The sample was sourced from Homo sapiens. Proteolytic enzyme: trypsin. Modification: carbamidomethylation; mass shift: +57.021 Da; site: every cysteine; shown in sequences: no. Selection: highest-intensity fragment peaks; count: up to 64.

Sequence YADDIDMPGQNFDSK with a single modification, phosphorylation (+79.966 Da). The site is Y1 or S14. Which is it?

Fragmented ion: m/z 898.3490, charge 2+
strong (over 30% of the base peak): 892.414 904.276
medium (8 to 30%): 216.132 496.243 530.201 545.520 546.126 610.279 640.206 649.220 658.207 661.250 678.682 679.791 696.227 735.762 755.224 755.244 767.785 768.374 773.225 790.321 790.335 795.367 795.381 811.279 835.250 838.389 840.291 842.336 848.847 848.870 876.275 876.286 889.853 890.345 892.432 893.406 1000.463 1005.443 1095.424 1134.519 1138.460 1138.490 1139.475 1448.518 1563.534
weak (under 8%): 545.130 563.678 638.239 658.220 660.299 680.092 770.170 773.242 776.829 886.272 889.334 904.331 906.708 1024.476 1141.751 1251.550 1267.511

Putting the modification on Y1 matches y5 at 610.279, y8 at 892.414 and b7 at 904.276; putting it on S14 does not. Answer: Y1 (Y(ph)ADDIDMPGQNFDSK).

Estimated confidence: 0.99
Labelled peaks:
892.414 y8
904.276 b7
755.224 b6-H2O
610.279 y5
658.207 b5
795.367 y7
1138.490 y10
496.243 y4
876.286 a7
216.132 y2-H2O
1005.443 y9-H2O
640.206 b5-H2O
773.242 b6
776.829 y14²⁺
1251.550 y11
545.130 b4
889.334 parent-H2O²⁺
886.272 b7-H2O